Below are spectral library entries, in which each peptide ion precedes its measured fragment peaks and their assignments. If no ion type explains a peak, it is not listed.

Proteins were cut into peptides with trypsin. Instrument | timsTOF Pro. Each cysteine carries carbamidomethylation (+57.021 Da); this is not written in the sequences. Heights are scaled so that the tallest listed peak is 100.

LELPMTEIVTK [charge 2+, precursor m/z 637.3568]
mz:215.141 ab:18 a2
mz:243.138 ab:60 b2
mz:248.159 ab:7 y2
mz:338.208 ab:9 b3-H2O
mz:347.232 ab:25 y3
mz:356.215 ab:9 b3
mz:443.250 ab:15 int TEIV
mz:459.192 ab:43 int PMTE
mz:460.315 ab:18 y4
mz:516.292 ab:17 y9++
mz:572.278 ab:34 int PMTEI
mz:671.344 ab:35 int PMTEIV
mz:690.405 ab:59 y6
mz:821.432 ab:18 y7
mz:918.497 ab:100 y8
mz:1031.579 ab:12 y9
Certainty: 99%

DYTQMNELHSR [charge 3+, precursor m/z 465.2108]
mz:244.146 ab:11 y2-H2O
mz:251.106 ab:97 a2
mz:256.654 ab:10 y4++
mz:262.153 ab:31 y2
mz:382.185 ab:22 y3-NH3
mz:399.215 ab:53 y3
mz:434.712 ab:15 y7-H2O++
mz:435.197 ab:23 y7-NH3++
mz:495.270 ab:12 y4-NH3
mz:512.297 ab:86 y4
mz:624.318 ab:17 y5-NH3
mz:641.331 ab:47 y5
mz:738.347 ab:14 y6-NH3
mz:755.379 ab:94 y6
mz:886.421 ab:100 y7
mz:997.444 ab:21 y8-NH3
Certainty: 99%